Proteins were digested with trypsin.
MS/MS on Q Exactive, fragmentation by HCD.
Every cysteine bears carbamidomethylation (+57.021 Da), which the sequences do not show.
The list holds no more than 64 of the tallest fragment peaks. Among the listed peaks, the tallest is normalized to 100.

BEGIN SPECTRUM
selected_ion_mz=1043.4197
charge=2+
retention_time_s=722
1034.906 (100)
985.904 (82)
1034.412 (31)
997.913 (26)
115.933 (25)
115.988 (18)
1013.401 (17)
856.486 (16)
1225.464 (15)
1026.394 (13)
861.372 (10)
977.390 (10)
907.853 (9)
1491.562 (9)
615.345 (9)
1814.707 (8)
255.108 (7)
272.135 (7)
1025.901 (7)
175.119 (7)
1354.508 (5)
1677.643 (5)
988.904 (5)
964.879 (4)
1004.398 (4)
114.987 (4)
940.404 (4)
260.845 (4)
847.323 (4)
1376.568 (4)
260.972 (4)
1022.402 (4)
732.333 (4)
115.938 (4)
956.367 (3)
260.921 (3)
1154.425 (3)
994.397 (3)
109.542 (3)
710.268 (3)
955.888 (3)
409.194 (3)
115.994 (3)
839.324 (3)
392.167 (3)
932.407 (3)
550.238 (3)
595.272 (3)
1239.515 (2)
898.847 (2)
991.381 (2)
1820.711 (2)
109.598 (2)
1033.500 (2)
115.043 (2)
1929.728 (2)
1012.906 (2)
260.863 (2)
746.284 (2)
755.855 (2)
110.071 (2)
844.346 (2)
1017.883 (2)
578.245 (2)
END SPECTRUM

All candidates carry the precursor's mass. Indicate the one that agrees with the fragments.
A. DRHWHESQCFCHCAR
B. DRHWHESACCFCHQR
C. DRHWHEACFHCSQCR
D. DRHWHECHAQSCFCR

DRHWHEACFHCSQCR, candidate C.

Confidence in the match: 99%
Peak annotations: 175.119 (y1+), 550.238 (y4+), 710.268 (y5+), 847.323 (y6+), 994.397 (y7+), 1154.425 (y8+), 1225.464 (y9+), 1354.508 (y10+), 1491.562 (y11+), 746.284 (y11++), 1677.643 (y12+), 839.324 (y12++), 1814.707 (y13+), 907.853 (y13++), 985.904 (y14++), 272.135 (b2+), 409.194 (b3+), 595.272 (b4+), 732.333 (b5+), 861.372 (b6+), 932.407 (b7+), 1239.515 (b9+), 1376.568 (b10+), 956.367 (b14++), 898.847 (y13-H2O++), 255.108 (b2-NH3+), 392.167 (b3-NH3+), 578.245 (b4-NH3+), 844.346 (b6-NH3+), 1034.412 (parent-H2O++), 1034.906 (parent-NH3++), 110.071 (immonium H)